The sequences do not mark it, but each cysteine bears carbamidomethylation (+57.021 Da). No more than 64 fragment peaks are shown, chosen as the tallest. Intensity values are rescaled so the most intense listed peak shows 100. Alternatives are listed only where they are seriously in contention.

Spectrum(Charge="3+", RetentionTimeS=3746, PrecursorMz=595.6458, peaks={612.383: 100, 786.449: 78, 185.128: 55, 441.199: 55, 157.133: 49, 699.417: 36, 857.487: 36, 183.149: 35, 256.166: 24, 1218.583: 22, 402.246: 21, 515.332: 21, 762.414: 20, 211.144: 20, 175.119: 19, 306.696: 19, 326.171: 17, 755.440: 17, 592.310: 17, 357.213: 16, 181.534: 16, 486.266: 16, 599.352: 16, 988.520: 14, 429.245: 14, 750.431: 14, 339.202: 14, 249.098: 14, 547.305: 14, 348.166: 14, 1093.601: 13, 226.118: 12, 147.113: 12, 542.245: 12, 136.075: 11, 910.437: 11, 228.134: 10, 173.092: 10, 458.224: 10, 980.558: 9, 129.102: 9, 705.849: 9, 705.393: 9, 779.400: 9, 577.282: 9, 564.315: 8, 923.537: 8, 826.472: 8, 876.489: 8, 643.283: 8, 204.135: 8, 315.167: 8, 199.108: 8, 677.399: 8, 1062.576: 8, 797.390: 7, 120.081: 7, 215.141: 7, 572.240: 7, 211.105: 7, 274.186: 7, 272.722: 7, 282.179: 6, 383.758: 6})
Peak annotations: [(175.119, "y1 +R"), (274.186, "y2 +V"), (402.246, "y3 +Q"), (515.332, "y4 +I"), (612.383, "y5 +P"), (306.696, "y5 2+"), (699.417, "y6 +S"), (786.449, "y7 +S"), (857.487, "y8 +A"), (429.245, "y8 2+"), (988.520, "y9 +M"), (1218.583, "y11 +DD"), (185.128, "b2 +AL"), (256.166, "b3 +A"), (357.213, "b4 +T"), (705.849, "y13-H2O 2+"), (339.202, "b4-H2O"), (779.400, "b8-H2O"), (910.437, "b9-H2O"), (157.133, "a2"), (173.092, "internal AT"), (183.149, "internal PL-CO"), (199.108, "internal TP"), (211.144, "internal PL"), (228.134, "internal QV"), (326.171, "internal PLD"), (441.199, "internal PLDD"), (572.240, "internal PLDDM")]
Sequence: ALATPLDDMASSPIQVR
Estimated probability: 0.99
Competing matches: none close
Modified residues: none; Chemical formula: C76H129N21O26S; Calculated monoisotopic mass: 1783.9138 Da; Mass error: +1.0 ppm; Bonds covered: 13 of 16; Order not fixed by the main ion series: A1-L2, P5-L6

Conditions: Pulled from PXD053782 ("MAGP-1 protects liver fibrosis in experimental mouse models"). Sample organism: Mus musculus. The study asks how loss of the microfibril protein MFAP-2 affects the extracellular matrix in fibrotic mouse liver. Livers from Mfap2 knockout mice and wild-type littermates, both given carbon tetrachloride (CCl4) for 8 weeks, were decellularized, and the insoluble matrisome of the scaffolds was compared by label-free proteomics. Liver decellularized with NaCl then SDS and acetone wash; reduced, alkylated, PNGase F deglycosylated, digested with Lys-C and trypsin, C18 desalted; nanoLC on C18 column, Orbitrap Eclipse with FAIMS, label-free DDA with HCD. Sample conditions: material: liver extracellular matrix scaffold; genotype: wild type (Mfap2+/+ littermate); treatment: carbon tetrachloride (CCl4) injection; time: 8 weeks of CCl4; extract: decellularized insoluble matrix, in-solution digest. Protein digestion was performed with trypsin. Fragmented by HCD.